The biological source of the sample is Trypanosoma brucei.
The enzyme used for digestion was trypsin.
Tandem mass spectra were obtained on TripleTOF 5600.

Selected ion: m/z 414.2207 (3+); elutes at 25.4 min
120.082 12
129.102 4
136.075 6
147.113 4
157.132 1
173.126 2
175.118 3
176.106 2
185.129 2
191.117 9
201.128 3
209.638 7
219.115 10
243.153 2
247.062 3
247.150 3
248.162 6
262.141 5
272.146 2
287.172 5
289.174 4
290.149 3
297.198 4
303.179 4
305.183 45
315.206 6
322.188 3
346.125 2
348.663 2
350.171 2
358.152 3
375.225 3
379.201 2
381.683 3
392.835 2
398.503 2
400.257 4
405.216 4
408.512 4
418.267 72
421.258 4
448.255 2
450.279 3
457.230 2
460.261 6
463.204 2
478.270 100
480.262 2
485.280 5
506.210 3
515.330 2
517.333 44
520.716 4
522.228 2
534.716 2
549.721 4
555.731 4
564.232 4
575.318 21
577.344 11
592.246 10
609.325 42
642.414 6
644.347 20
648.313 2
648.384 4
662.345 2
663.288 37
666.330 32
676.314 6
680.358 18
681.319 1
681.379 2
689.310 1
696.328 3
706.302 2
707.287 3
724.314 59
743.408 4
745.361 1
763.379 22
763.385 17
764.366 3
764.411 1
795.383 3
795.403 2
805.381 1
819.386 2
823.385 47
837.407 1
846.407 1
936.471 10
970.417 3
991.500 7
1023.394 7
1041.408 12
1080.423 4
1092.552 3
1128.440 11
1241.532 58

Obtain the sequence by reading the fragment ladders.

The precursor ion (m/z 414.2207, charge 3+) has a neutral mass of 1239.640 Da.

From the C-terminus, the y series, with water plus one proton (19.018) as its origin:
y1 147.113: +128.095 = K
y2 248.162: +101.049 = T
y3 305.183: +57.021 = G
y4 418.267: +113.084 = L/I
y5 517.333: +99.066 = V
y6 666.330: +148.997 = C(+45.99)
y7 763.385: +97.055 = P
Subtracting the last y ion from MH+: 477.26 = a gap (residues unknown)

b series, N-terminal end first, starting from the mass of a proton (1.007):
b? 315.206: +314.199 = a gap (residues unknown)
b? 478.270: +163.064 = Y
b? 575.318: +97.048 = P
b? 724.314: +148.996 = C(+45.99)
b? 823.385: +99.071 = V
b? 936.471: +113.086 = L/I
Between the last b ion and the whole peptide (MH+ - H2O): 286.17 = a gap (residues unknown)

Partial sequence: <314.199>YPC[Methylthio]VLGTK. I and L are not distinguished.

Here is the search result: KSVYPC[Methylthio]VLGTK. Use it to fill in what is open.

314.199: KSV, 314.195 by calculation
Whole peptide: calculated 1239.636 Da, measured 1239.640.

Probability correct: 99%
Peak identities: 129.102 y1-H2O, 136.075 immonium Y, 147.113 y1, 201.128 y4-NH3^2, 209.638 y4^2, 247.062 internal PC[Methylthio], 248.162 y2, 287.172 y3-H2O, 297.198 b3-H2O, 305.183 y3, 315.206 b3, 346.125 internal PC[Methylthio]V, 350.171 internal SVY, 400.257 y4-H2O, 418.267 y4, 450.279 a4, 460.261 b4-H2O, 478.270 b4, 517.333 y5, 575.318 b5, 648.313 y6-H2O, 666.330 y6, 696.328 a6, 706.302 b6-H2O, 707.287 b6-NH3, 724.314 b6, 745.361 y7-H2O, 763.385 y7, 795.383 a7, 805.381 b7-H2O, 823.385 b7, 936.471 b8